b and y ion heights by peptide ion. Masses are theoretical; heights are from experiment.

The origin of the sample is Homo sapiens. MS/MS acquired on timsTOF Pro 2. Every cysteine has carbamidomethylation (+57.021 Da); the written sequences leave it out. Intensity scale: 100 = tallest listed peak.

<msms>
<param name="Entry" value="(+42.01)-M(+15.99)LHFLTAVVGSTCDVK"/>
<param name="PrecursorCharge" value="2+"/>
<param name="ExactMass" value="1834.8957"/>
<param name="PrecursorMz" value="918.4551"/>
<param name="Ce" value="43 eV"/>
<mz_array>709.319 521.239 766.340 622.286 1035.514 1070.570 865.408 1249.646 700.349 587.265 971.502 440.196 964.477</mz_array>
<intensity_array>100 80 79 70 70 54 53 53 51 50 49 43 28</intensity_array>
<ion>"y6+" "y4+" "y7+" "y5+" "y10+" "b9+" "y8+" "y12+" "b5+" "b4+" "b8+" "b3+" "y9+"</ion>
</msms>

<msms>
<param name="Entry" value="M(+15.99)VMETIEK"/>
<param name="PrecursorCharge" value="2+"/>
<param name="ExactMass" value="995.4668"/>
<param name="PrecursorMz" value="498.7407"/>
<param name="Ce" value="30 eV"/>
<mz_array>750.370 619.330 247.111 276.155 378.152 389.239 849.439 608.242 490.287</mz_array>
<intensity_array>100 78 51 51 47 46 46 41 37</intensity_array>
<ion>"y6+" "y5+" "b2+" "y2+" "b3+" "y3+" "y7+" "b5+" "y4+"</ion>
</msms>

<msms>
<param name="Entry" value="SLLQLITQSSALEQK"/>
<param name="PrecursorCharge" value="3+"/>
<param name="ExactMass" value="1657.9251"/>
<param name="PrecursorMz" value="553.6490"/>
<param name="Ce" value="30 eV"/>
<mz_array>517.298 314.207 442.266 588.335 890.458 762.399 555.350 1104.589</mz_array>
<intensity_array>100 88 88 74 74 72 64 44</intensity_array>
<ion>"y4+" "b3+" "b4+" "y5+" "y8+" "y7+" "b5+" "y10+"</ion>
</msms>

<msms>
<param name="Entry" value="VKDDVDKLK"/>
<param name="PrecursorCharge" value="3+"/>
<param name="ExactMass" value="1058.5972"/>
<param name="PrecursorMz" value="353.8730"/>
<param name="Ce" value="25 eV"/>
<mz_array>832.441 260.197 343.198 458.225 503.319 602.387 457.253</mz_array>
<intensity_array>100 71 68 54 51 49 33</intensity_array>
<ion>"y7+" "y2+" "b3+" "b4+" "y4+" "y5+" "b8++"</ion>
</msms>

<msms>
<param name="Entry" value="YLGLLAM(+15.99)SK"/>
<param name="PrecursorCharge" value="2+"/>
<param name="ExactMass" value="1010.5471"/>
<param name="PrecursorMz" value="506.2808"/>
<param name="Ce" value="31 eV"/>
<mz_array>735.407 678.385 381.180 848.491 277.155 334.176 452.217 565.301</mz_array>
<intensity_array>100 64 60 56 48 41 30 29</intensity_array>
<ion>"y7+" "y6+" "y3+" "y8+" "b2+" "b3+" "y4+" "y5+"</ion>
</msms>

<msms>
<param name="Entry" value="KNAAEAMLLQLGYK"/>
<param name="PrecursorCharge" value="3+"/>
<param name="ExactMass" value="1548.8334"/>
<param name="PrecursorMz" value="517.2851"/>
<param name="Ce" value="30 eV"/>
<mz_array>585.299 721.424 716.340 608.340 367.198 480.282 942.508 514.262 310.176 385.219 1036.586 1070.566 834.508 829.424 592.329</mz_array>
<intensity_array>100 50 46 40 39 37 36 36 34 34 29 28 25 24 20</intensity_array>
<ion>"b6+" "y6+" "b7+" "y5+" "y3+" "y4+" "b9+" "b5+" "y2+" "b4+" "y9+" "b10+" "y7+" "b8+" "b11++"</ion>
</msms>

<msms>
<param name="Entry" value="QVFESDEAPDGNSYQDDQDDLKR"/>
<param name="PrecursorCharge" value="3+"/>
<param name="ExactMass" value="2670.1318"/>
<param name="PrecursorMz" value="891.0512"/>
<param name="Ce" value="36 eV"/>
<mz_array>883.385 1084.454 445.222 504.245 918.903 706.304 375.203 983.425 1148.975 591.277 1222.510 889.437 835.347 1040.938 1132.523</mz_array>
<intensity_array>100 57 55 53 41 41 40 39 38 37 37 25 25 22 9</intensity_array>
<ion>"y15++" "y19++" "y7++" "b4+" "y16++" "b6+" "b3+" "y17++" "y20++" "b5+" "y21++" "y7+" "b7+" "y18++" "y9+"</ion>
</msms>

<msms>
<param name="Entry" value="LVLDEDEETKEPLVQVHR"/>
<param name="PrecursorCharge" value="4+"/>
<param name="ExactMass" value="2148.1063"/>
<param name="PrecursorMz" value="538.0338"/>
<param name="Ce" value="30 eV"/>
<mz_array>424.759 539.305 912.442 854.929 732.894 326.244 638.373 848.510 790.407 603.851 312.178 411.246 1044.473 1206.695 668.373 968.984 977.553 751.457 1105.648 1398.663 943.425 699.835</mz_array>
<intensity_array>100 86 77 63 58 57 55 55 52 52 51 50 50 44 43 42 40 38 38 35 31 12</intensity_array>
<ion>"y7++" "y4+" "y15++" "y14++" "y12++" "b3+" "y5+" "y7+" "y13++" "y10++" "y2+" "y3+" "b9+" "y10+" "y11++" "y16++" "y8+" "y6+" "y9+" "b12+" "b8+" "b12++"</ion>
</msms>

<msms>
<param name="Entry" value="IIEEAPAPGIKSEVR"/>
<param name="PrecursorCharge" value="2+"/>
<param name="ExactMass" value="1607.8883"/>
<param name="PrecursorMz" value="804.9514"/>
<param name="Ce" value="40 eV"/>
<mz_array>356.218 618.357 653.350 556.298 485.261 1053.605 724.388 956.552 885.515 1124.642 731.441 1382.727</mz_array>
<intensity_array>100 78 65 64 63 51 50 46 45 40 39 23</intensity_array>
<ion>"b3+" "y5+" "b6+" "b5+" "b4+" "y10+" "b7+" "y9+" "y8+" "y11+" "y6+" "y13+"</ion>
</msms>

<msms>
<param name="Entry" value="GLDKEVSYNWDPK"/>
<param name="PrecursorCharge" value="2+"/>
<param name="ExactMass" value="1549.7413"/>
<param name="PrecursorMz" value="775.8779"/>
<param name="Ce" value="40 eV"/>
<mz_array>543.277 1137.521 244.166 1307.590 729.378 909.410 414.235 1008.479 545.272 359.193 822.378 642.346 659.315 892.441</mz_array>
<intensity_array>100 78 77 56 53 51 49 42 32 32 31 28 27 11</intensity_array>
<ion>"b5+" "y9+" "y2+" "b11+" "b7+" "y7+" "b4+" "y8+" "y4+" "y3+" "y6+" "b6+" "y5+" "b8+"</ion>
</msms>